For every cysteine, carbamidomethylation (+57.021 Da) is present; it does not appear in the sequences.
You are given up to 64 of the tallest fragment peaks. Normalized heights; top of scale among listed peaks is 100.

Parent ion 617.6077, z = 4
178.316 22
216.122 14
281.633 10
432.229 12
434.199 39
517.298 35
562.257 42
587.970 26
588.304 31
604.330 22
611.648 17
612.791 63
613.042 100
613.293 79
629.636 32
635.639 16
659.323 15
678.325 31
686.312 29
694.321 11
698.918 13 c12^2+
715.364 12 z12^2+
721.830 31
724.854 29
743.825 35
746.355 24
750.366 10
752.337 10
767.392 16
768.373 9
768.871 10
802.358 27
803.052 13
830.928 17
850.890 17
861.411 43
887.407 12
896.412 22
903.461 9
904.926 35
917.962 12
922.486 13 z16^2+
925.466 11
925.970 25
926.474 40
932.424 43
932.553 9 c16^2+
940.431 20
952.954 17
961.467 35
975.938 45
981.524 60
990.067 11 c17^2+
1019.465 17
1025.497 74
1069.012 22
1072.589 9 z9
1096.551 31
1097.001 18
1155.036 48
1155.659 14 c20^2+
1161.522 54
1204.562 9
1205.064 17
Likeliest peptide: KRPIIIITSNNEKELPDAFLR [fairly confident]
Calculated mass: 2466.3958 Da; Error: +2.4 ppm; Matched intensity: 5%; Bonds covered: 6 of 20; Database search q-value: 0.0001; Observed mass: 2466.402 Da; Order not shown by the fragments: K1-I5, I6-S9, N10-E12, K13-P16, A18-L20

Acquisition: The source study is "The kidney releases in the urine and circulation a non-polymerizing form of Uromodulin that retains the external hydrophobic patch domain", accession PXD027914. Experimental condition: organism: Homo sapiens; method: Orbitrap Fusion Lumos, trypsin digest, EThcD. The proteins were cleaved with trypsin. Fragmentation type: EThcD.